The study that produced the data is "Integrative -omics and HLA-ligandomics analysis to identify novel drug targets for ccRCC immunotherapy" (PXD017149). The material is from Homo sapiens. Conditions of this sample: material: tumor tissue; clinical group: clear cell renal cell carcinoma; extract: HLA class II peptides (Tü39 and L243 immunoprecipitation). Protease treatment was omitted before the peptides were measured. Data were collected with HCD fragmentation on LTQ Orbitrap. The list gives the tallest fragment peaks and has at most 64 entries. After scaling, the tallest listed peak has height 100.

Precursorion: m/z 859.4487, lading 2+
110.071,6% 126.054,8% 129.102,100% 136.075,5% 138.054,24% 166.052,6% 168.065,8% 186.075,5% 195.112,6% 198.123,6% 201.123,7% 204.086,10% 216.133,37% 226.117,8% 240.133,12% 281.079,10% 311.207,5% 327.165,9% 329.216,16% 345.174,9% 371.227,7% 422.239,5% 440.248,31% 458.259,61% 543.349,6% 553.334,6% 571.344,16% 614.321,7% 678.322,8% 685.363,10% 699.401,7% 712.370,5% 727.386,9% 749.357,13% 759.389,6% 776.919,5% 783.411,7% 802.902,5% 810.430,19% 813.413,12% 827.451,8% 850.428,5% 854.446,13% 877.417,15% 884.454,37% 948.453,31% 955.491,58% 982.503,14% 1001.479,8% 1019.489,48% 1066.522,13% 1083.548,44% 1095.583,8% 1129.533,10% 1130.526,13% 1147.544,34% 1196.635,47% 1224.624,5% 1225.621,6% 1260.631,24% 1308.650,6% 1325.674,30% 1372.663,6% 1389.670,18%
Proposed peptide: LSKELQAAQARLGADM(+15.99) [99%]
Modified residues: oxidation on M16 | Chemical formula: C71H124N22O25S | Monoisotopic mass: 1716.8829 Da | Precursor error: -0.0 ppm | From protein: Apolipoprotein E (APOE, P02649) | Taxon: Homo sapiens | Neutral mass: 1716.883 Da | Residues the ladder does not order: R11-A14
Matched peaks:
- 458.259: b4
- 955.491: y10-CH4SO
- 1019.489: y10
- 1196.635: y12-CH4SO
- 1083.548: y11-CH4SO
- 884.454: y9-CH4SO
- 1147.544: y11
- 948.453: y9
- 440.248: b4-H2O
- 1325.674: y13-CH4SO
- 1260.631: y12
- 1389.670: y13
- 571.344: b5
- 329.216: b3
- 877.417: y8
- 749.357: y7
- 1130.526: y11-NH3
- 813.413: y8-CH4SO
- 685.363: y7-CH4SO
- 1129.533: y11-H2O
- 281.079: y2
- 327.165: int. SKE-H2O
- 345.174: int. SKE
- 727.386: y14-CH4SO^2+
- 827.451: p-CH4SO^2+
- 678.322: y6
- 1001.479: y10-H2O
- 699.401: b6
- 614.321: y6-CH4SO
- 201.123: b2
- 371.227: int. KEL
- 166.052: y1
- 553.334: b5-H2O
- 759.389: y14^2+
- 543.349: a5
- 311.207: b3-H2O
- 776.919: b15^2+
- 802.902: y15^2+